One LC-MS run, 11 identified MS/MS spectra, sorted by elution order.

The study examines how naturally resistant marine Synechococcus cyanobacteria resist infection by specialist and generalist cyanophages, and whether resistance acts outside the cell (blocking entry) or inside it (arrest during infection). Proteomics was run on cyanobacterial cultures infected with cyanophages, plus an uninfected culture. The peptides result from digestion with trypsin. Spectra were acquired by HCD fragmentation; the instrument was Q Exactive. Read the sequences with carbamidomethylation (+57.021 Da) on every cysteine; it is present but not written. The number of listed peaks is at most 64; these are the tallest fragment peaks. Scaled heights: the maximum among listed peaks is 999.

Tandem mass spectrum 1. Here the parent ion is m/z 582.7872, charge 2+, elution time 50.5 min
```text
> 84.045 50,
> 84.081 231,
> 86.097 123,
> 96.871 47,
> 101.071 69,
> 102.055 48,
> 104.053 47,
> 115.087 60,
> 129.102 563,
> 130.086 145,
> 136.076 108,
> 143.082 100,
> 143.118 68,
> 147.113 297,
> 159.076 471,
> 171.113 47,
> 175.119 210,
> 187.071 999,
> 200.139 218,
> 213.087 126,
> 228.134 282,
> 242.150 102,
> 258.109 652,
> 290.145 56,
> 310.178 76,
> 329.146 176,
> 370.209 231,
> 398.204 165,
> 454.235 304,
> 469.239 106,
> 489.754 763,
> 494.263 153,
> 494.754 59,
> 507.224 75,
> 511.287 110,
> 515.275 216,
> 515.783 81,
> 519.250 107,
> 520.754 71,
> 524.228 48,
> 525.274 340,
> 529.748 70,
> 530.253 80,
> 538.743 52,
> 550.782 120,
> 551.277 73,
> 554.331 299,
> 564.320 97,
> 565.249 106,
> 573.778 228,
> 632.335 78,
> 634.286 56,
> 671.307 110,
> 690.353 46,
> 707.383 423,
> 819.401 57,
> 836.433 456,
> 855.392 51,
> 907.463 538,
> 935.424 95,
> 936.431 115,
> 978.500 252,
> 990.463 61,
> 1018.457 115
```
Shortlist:
- DAAAEGRPSYK (prob. 99%)
Peak annotations: Imm-E-H2O at 84.05, Imm-K-NH3 at 84.08, Imm-E at 102.06, int(AA-CO) at 115.09, y1-H2O at 129.10, y1-NH3 at 130.09, Imm-Y at 136.08, int(AA) at 143.08, y1 at 147.11, a2 at 159.08, b2 at 187.07, b3 at 258.11, y2 at 310.18, b4 at 329.15, y8 2+ at 454.24, y9 2+ at 489.75, y4 at 494.26, y10 2+ at 525.27, parent-H2O 2+ at 573.78, b7 at 671.31, y6-NH3 at 690.35, y6 at 707.38, y7-NH3 at 819.40, y7 at 836.43, b9 at 855.39, y8 at 907.46, y9 at 978.50, a10 at 990.46, b10 at 1018.46

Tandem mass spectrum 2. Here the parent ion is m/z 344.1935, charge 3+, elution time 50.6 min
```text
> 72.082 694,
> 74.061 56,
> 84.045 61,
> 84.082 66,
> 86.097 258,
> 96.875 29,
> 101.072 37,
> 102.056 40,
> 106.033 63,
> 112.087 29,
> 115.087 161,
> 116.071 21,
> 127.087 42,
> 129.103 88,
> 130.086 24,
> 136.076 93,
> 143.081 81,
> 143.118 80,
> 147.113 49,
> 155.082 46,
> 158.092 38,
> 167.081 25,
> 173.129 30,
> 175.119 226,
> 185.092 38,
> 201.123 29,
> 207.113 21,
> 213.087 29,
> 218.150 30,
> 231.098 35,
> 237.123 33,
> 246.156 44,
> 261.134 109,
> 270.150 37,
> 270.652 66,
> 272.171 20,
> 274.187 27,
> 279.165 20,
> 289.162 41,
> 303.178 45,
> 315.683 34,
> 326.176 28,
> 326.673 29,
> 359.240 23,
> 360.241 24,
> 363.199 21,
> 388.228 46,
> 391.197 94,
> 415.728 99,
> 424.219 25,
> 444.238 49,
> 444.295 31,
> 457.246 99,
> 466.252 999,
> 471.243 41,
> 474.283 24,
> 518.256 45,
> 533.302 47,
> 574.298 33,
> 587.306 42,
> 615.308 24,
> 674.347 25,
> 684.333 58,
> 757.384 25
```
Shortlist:
- VTREELQR (prob. 99%)
Peak annotations: Imm-V at 72.08, Imm-T at 74.06, Imm-E-H2O at 84.05, Imm-L/I at 86.10, Imm-Q at 101.07, Imm-E at 102.06, Imm-R-NH3 at 112.09, y1-NH3 at 158.09, a2 at 173.13, y1 at 175.12, b2 at 201.12, y2 at 303.18, y6 2+ at 415.73, y7-H2O 2+ at 457.25, y7 2+ at 466.25, b5 at 615.31, y5 at 674.35

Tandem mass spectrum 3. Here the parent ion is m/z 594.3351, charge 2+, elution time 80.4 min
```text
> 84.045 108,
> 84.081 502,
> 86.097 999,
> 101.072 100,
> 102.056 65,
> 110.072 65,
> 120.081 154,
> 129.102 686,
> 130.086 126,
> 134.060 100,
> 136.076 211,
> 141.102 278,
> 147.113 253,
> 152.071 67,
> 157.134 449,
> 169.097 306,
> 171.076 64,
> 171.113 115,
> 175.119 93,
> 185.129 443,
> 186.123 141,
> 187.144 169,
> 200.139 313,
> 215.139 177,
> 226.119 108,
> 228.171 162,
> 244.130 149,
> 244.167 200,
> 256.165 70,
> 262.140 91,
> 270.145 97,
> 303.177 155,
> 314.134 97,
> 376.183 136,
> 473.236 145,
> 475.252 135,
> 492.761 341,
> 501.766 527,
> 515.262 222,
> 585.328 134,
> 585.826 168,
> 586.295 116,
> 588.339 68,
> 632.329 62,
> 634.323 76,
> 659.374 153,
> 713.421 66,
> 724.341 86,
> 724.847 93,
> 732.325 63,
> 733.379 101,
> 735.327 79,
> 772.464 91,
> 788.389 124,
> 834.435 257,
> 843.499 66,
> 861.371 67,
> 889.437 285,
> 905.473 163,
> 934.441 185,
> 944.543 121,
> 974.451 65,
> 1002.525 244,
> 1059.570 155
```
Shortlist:
- LGSTIGAIAQEK (prob. 90%)
Peak annotations: Imm-E-H2O at 84.05, Imm-K-NH3 at 84.08, Imm-L/I at 86.10, Imm-Q at 101.07, Imm-E at 102.06, y1-H2O at 129.10, y1-NH3 at 130.09, y1 at 147.11, b2 at 171.11, y4 at 475.25, parent-H2O 2+ at 585.33, parent-NH3 2+ at 585.83, y5 at 588.34, y6 at 659.37, b8 at 713.42

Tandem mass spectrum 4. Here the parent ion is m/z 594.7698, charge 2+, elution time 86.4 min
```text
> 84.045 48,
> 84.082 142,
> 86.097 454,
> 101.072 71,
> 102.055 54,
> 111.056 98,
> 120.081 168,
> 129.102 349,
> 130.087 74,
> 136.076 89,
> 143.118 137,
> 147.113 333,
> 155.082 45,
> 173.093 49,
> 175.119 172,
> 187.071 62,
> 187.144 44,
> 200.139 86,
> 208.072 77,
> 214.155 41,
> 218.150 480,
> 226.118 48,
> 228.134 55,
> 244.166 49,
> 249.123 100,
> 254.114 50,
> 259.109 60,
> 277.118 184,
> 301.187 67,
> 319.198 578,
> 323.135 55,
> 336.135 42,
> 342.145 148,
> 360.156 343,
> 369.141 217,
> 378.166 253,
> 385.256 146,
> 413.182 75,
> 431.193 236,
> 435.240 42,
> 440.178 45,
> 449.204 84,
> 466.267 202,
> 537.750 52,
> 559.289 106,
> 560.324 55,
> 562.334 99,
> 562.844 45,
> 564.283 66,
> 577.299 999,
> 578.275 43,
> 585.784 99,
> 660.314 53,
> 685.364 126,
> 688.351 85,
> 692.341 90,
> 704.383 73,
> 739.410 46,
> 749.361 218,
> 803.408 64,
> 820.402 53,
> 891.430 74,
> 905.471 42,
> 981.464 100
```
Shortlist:
- [Gln->pyro-Glu]-QAADAGGAELM[Oxidation]R (prob. 99%)
Peak annotations: a1 at 84.05, Imm-L/I at 86.10, Imm-Q at 101.07, Imm-E at 102.06, a2 at 155.08, y1 at 175.12, a3 at 226.12, b3 at 254.11, b4 at 369.14, y3 at 435.24, b5 at 440.18, y4 at 564.28, y7-CH4SO at 685.36, y6 at 692.34, y7 at 749.36, y8 at 820.40

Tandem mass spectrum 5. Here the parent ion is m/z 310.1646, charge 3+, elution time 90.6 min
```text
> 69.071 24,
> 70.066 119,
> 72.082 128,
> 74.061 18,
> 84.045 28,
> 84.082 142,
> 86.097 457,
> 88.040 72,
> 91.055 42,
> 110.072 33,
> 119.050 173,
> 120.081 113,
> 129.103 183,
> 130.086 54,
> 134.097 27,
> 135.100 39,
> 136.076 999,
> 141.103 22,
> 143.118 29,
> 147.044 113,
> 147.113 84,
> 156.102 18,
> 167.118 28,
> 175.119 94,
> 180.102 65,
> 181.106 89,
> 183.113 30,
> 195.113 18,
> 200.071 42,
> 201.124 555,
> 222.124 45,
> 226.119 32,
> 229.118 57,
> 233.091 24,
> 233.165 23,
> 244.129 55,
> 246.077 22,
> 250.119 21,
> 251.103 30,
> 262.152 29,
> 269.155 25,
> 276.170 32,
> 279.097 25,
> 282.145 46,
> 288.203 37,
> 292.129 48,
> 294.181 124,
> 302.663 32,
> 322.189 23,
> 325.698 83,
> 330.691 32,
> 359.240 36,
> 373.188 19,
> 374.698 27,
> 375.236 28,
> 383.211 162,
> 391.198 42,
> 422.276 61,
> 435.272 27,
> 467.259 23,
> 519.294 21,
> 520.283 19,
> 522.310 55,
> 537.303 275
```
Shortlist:
- YDIDKFK (prob. 99%)
Peak annotations: y1 2+ at 74.06, Imm-K-NH3 at 84.08, Imm-L/I at 86.10, Imm-D at 88.04, Imm-F at 120.08, y1-H2O at 129.10, y1-NH3 at 130.09, Imm-Y at 136.08, y1 at 147.11, int(DI-CO) at 201.12, int(DI) at 229.12, int(DK) at 244.13, a2 at 251.10, y4 2+ at 269.16, y2-H2O at 276.17, b2 at 279.10, y2 at 294.18, y5 2+ at 325.70, y6-NH3 2+ at 374.70, y6 2+ at 383.21, int(DKF) at 391.20, y3 at 422.28, y4-H2O at 519.29, y4 at 537.30

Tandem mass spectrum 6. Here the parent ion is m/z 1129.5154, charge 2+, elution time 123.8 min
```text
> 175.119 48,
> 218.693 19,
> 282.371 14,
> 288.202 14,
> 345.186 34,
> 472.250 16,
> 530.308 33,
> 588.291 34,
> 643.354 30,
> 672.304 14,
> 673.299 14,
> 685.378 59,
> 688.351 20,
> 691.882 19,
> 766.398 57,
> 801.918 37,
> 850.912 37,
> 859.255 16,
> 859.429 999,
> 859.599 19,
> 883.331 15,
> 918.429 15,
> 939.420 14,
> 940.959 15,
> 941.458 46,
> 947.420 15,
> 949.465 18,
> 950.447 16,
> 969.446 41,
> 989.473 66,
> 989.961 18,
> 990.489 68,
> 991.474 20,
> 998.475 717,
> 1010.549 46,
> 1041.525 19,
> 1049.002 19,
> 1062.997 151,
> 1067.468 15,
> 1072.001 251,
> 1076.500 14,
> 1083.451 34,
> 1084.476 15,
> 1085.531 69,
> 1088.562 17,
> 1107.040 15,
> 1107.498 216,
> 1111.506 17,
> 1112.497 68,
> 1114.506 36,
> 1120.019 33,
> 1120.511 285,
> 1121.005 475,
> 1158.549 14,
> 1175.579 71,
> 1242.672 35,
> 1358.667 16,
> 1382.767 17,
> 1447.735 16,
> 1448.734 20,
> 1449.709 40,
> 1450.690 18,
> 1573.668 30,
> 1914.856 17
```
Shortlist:
- RSTPSRPTYESLGVADYDED (prob. 99%)
Peak annotations: b3 at 345.19, b10 2+ at 588.29, b6 at 685.38, b12 2+ at 688.35, b14 2+ at 766.40, b15 2+ at 801.92, b16-NH3 2+ at 850.91, b16 2+ at 859.43, y8 at 883.33, b17 2+ at 940.96, b18-H2O 2+ at 989.47, b18-NH3 2+ at 989.96, b18 2+ at 998.48, b19 2+ at 1063.00, y10 at 1083.45, parent-H2O 2+ at 1120.51, parent-NH3 2+ at 1121.01, b10-NH3 at 1158.55, b10 at 1175.58, b12-NH3 at 1358.67, y14 at 1573.67

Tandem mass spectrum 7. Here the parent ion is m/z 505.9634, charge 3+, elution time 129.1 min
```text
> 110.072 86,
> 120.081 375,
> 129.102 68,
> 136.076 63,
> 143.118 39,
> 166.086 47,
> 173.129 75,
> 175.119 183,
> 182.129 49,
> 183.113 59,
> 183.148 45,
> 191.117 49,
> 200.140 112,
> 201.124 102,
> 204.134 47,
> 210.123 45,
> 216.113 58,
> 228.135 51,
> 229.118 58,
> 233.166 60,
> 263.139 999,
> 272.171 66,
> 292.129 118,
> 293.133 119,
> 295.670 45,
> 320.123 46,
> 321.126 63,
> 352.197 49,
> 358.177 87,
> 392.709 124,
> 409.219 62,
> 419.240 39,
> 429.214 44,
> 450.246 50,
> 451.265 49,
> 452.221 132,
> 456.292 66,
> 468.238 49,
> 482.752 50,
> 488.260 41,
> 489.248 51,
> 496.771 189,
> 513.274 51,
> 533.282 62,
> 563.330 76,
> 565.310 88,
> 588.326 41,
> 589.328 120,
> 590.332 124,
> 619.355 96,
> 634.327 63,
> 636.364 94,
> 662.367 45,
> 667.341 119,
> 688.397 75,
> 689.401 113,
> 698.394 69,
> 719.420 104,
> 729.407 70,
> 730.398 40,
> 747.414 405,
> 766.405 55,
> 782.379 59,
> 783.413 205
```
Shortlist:
- HAQLLVGVNQAIPR (prob. 90%)
Peak annotations: Imm-H at 110.07, y1 at 175.12, y2 at 272.17, b4 at 450.25, y4 at 456.29, b5 at 563.33, y6 at 698.39, b7 at 719.42

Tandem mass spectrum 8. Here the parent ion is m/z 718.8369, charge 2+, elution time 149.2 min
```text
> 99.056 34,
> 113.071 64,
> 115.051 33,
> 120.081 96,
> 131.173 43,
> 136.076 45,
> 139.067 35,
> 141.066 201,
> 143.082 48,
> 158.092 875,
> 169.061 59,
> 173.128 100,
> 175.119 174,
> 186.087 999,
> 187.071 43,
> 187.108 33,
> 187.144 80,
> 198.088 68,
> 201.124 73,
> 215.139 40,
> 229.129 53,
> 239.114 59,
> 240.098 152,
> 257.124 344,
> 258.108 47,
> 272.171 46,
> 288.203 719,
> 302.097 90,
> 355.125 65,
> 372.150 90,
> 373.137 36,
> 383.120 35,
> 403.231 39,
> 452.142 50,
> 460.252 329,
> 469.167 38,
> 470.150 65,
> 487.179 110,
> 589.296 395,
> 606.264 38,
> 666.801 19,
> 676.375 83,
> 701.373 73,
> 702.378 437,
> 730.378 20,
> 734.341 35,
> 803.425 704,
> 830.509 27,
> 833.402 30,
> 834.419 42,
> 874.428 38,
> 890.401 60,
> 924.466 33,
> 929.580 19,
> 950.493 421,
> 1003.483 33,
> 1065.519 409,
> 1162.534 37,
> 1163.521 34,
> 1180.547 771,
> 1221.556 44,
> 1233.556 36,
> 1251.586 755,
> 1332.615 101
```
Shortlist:
- NAADDFTLEGDLR (prob. 99%)
Peak annotations: Imm-F at 120.08, int(AA) at 143.08, a2 at 158.09, b2-NH3 at 169.06, y1 at 175.12, b2 at 186.09, int(AD) at 187.07, int(TL-CO) at 187.14, int(TL) at 215.14, a3 at 229.13, b3-H2O at 239.11, b3-NH3 at 240.10, b3 at 257.12, int(AAD) at 258.11, y2 at 288.20, int(ADD) at 302.10, b4-NH3 at 355.13, b4 at 372.15, int(AADD) at 373.14, y3 at 403.23, y4 at 460.25, b5-H2O at 469.17, b5-NH3 at 470.15, b5 at 487.18, y5 at 589.30, y6 at 702.38, y7 at 803.43, y8 at 950.49, y9 at 1065.52, y10-H2O at 1162.53, y10-NH3 at 1163.52, y10 at 1180.55, y11 at 1251.59

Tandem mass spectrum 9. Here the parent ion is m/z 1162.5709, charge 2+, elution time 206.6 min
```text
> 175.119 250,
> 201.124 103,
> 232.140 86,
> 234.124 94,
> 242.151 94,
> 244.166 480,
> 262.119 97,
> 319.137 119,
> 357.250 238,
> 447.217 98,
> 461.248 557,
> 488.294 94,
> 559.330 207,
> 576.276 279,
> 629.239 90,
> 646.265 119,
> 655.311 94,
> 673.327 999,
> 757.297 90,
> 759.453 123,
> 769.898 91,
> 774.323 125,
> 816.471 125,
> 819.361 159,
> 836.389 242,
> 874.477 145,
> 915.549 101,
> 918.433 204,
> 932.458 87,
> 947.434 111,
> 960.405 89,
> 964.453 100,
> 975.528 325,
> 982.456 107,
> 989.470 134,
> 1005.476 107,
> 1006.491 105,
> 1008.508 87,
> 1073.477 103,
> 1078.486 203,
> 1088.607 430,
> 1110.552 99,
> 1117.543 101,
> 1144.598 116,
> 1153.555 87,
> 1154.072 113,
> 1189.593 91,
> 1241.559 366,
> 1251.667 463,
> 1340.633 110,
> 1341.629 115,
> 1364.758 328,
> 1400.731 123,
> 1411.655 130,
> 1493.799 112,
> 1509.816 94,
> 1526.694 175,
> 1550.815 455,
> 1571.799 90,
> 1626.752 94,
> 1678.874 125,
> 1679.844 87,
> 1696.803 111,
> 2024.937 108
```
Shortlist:
- LSTDNDQGELYLTDTVAMLPK (prob. 99%)
Peak annotations: b2 at 201.12, y2 at 244.17, y3 at 357.25, y4 at 488.29, y5 at 559.33, b6-NH3 at 629.24, b6 at 646.27, b7-NH3 at 757.30, y7 at 759.45, b7 at 774.32, y8 at 874.48, b9 at 960.41, y9 at 975.53, b10 at 1073.48, y10 at 1088.61, parent-H2O 2+ at 1153.56, parent-NH3 2+ at 1154.07, y11 at 1251.67, y12 at 1364.76, y13 at 1493.80, y14 at 1550.82, y15 at 1678.87

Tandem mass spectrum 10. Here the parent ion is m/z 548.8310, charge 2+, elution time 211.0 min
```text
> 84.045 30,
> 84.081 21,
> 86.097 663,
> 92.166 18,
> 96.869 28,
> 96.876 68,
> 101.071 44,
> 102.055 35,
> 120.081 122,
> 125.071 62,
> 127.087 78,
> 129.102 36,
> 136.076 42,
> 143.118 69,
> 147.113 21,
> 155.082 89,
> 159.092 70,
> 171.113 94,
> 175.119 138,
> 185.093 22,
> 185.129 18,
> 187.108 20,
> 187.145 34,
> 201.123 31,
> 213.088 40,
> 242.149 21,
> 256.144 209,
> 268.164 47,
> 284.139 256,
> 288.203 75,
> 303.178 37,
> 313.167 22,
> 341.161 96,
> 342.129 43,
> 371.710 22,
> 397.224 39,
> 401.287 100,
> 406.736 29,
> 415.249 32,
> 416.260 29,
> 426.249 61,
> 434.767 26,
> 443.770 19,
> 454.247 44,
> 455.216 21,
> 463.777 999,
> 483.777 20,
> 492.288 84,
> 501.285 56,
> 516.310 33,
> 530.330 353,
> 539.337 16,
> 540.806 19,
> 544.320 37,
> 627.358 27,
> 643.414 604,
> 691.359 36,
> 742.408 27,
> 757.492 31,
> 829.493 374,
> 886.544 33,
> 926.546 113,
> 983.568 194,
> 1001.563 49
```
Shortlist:
- LGPWLELLR (prob. 99%)
Peak annotations: Imm-E-H2O at 84.05, Imm-L/I at 86.10, Imm-E at 102.06, int(GP-CO) at 127.09, a2 at 143.12, int(GP) at 155.08, Imm-W at 159.09, b2 at 171.11, y1 at 175.12, int(PW-CO) at 256.14, b3 at 268.16, int(PW) at 284.14, y2 at 288.20, int(GPW) at 341.16, int(PWL) at 397.22, y3 at 401.29, y6-NH3 2+ at 406.74, y6 2+ at 415.25, a4 at 426.25, b4 at 454.25, y7 2+ at 463.78, y8-NH3 2+ at 483.78, y8 2+ at 492.29, y4 at 530.33, y5 at 643.41, y6 at 829.49, y7 at 926.55, y8 at 983.57

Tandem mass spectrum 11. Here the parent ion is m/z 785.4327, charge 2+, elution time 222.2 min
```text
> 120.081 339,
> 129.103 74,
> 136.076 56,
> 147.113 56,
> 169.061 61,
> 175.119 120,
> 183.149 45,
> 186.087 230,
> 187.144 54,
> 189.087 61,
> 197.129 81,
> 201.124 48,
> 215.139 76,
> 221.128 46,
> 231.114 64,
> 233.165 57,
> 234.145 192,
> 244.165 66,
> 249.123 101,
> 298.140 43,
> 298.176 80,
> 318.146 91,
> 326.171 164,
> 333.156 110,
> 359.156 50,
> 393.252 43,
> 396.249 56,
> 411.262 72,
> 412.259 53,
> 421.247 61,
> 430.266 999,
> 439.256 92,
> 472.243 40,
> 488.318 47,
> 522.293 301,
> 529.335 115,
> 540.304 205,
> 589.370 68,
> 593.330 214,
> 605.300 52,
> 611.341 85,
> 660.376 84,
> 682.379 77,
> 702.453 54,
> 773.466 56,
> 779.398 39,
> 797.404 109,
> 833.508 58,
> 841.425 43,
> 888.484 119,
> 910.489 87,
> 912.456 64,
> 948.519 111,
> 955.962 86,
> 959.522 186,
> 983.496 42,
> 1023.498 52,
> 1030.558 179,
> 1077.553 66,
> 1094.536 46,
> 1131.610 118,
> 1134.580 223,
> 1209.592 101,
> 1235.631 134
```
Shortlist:
- [Gln->pyro-Glu]-QLTLTAADLMVPVSK (prob. 99%)
Peak annotations: y1-H2O at 129.10, y1 at 147.11, int(LT-CO) at 187.14, a2 at 197.13, int(LT) at 215.14, y2 at 234.15, a3 at 298.18, b3 at 326.17, int(TAAD) at 359.16, a4 at 411.26, y4-H2O at 412.26, b4-H2O at 421.25, y4 at 430.27, b4 at 439.26, b5-H2O at 522.29, y5 at 529.34, b5 at 540.30, b6-H2O at 593.33, b6 at 611.34, y6 at 660.38, b7 at 682.38, y7 at 773.47, b8-H2O at 779.40, b8 at 797.40, y8 at 888.48, b9 at 910.49, y9 at 959.52, y10 at 1030.56, y11 at 1131.61